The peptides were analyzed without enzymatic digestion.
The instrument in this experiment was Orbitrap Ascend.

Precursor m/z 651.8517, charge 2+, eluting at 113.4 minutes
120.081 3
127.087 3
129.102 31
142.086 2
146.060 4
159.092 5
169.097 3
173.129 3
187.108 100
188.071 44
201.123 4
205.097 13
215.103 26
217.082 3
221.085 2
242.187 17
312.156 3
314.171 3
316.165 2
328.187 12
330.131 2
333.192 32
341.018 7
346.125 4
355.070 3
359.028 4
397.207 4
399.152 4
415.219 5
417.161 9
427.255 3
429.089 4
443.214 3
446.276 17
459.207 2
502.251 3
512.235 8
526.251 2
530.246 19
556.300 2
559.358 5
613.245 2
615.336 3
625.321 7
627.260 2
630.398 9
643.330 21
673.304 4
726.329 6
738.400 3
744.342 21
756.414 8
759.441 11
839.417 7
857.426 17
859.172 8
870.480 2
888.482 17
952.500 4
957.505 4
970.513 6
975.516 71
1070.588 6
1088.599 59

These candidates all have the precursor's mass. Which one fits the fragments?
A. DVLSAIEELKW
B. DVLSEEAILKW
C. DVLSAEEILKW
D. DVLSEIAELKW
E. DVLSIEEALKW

DVLSEEAILKW, candidate B. Matched b and y ions per candidate: 11 for A, 16 for B, 13 for C, 12 for D and 11 for E.

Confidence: secure, 99%
Matched peaks: a2 (187.108) | y8 (975.516) | y9 (1088.599) | y2 (333.192) | b2 (215.103) | b7 (744.342) | y7 (888.482) | y3 (446.276) | internal LK (242.187) | b8 (857.426) | y1 (205.097) | b3 (328.187) | y6 (759.441) | y5 (630.398) | internal SEEA (417.161) | b8-H2O (839.417) | y9-H2O (1070.588) | b9 (970.513) | b7-H2O (726.329) | y4 (559.358) | b4 (415.219) | imm. W (159.092) | internal LS (201.123) | y8-H2O (957.505) | b6 (673.304) | b4-H2O (397.207) | internal SEE (346.125) | b9-H2O (952.500) | internal EAI (314.171) | internal EAIL (427.255) | internal EEAI (443.214) | internal LS-CO (173.129) | internal SE (217.082) | y7-H2O (870.480) | b5-H2O (526.251) | internal EEA (330.131) | internal LSEE (459.207) | y2-NH3 (316.165)